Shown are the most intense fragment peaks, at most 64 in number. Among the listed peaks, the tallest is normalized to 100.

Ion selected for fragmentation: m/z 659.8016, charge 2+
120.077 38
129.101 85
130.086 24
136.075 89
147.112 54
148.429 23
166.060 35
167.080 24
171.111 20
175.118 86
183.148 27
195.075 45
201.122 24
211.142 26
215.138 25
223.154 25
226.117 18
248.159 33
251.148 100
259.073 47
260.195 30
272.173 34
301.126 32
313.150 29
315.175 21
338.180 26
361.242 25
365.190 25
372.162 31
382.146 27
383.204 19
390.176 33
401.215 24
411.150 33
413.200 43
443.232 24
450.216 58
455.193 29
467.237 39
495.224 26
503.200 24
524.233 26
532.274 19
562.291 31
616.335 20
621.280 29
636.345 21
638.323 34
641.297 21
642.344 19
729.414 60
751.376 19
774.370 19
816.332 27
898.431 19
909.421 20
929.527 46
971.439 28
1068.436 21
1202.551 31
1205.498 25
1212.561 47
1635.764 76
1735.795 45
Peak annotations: y3 +HSF = 390.176 | y8 = 1068.436 | y9 +H = 1205.498 | b2 +LH = 251.148 | b3 +N = 365.190 | y3-H2O = 372.162 | b5-NH3 = 621.280 | a2 = 223.154 | Imm-F = 120.077 | Imm-Y = 136.075
Proposed peptide: LHNWSQYHSF
Estimated probability: 45%

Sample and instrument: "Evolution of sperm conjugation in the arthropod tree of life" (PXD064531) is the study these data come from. enzyme=trypsin. Spectrometer: Orbitrap Fusion Lumos.